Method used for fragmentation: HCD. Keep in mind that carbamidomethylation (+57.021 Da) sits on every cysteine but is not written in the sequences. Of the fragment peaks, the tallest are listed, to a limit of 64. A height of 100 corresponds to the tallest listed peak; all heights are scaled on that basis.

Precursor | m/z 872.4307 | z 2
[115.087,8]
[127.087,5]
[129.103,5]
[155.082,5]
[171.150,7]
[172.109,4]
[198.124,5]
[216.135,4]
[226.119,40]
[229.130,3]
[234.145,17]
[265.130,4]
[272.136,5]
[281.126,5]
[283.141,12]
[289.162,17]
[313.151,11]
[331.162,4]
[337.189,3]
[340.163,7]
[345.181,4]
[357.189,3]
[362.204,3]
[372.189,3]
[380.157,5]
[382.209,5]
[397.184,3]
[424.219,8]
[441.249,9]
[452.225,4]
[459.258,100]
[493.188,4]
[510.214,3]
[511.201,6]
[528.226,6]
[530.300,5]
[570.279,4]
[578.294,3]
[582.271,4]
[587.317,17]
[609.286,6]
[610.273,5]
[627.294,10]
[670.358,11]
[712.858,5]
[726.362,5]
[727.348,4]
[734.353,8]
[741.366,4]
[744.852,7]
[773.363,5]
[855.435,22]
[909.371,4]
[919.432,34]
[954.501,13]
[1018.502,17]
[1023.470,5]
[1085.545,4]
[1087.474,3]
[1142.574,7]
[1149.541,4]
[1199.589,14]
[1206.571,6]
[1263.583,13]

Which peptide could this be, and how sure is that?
{"VVGPQGGMVGQM(ox)GAPQSK": "99%"}

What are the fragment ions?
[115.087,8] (?)
[127.087,5] (internal-GP-CO)
[129.103,5] (y1-H2O)
[155.082,5] (internal-GP)
[171.150,7] (a2)
[172.109,4] (?)
[198.124,5] (internal-PQ-CO)
[216.135,4] (y2-H2O)
[226.119,40] (internal-PQ)
[229.130,3] (?)
[234.145,17] (y2)
[265.130,4] (?)
[272.136,5] (?)
[281.126,5] (?)
[283.141,12] (internal-GPQ)
[289.162,17] (?)
[313.151,11] (internal-PQS)
[331.162,4] (?)
[337.189,3] (?)
[340.163,7] (internal-GPQG)
[345.181,4] (y3-NH3)
[357.189,3] (?)
[362.204,3] (y3)
[372.189,3] (?)
[380.157,5] (?)
[382.209,5] (internal-VGPQ)
[397.184,3] (?)
[424.219,8] (?)
[441.249,9] (y4-H2O)
[452.225,4] (?)
[459.258,100] (y4)
[493.188,4] (?)
[510.214,3] (?)
[511.201,6] (?)
[528.226,6] (?)
[530.300,5] (y5)
[570.279,4] (?)
[578.294,3] (b7-NH3)
[582.271,4] (?)
[587.317,17] (y6)
[609.286,6] (?)
[610.273,5] (?)
[627.294,10] (?)
[670.358,11] (y7-CH4SO)
[712.858,5] (y15-CH4SO^2)
[726.362,5] (b8)
[727.348,4] (?)
[734.353,8] (y7)
[741.366,4] (y16-CH4SO^2)
[744.852,7] (y15^2)
[773.363,5] (y16^2)
[855.435,22] (y9-CH4SO)
[909.371,4] (?)
[919.432,34] (y9)
[954.501,13] (y10-CH4SO)
[1018.502,17] (y10)
[1023.470,5] (?)
[1085.545,4] (y11-CH4SO)
[1087.474,3] (?)
[1142.574,7] (?)
[1149.541,4] (y11)
[1199.589,14] (y13-CH4SO)
[1206.571,6] (y12)
[1263.583,13] (y13)

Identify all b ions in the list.
b8.

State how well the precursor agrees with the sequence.
With a calculated m/z of 872.4295, the error comes to +1.4 ppm.

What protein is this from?
Stromal membrane-associated protein 1 (SMAP1, Q8IYB5), residues 391 to 408.

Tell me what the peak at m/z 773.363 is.
m/z 773.363 is labelled y16^2, which refers to the last 16 residues (GPQGGMVGQMGAPQSK), charge 2+.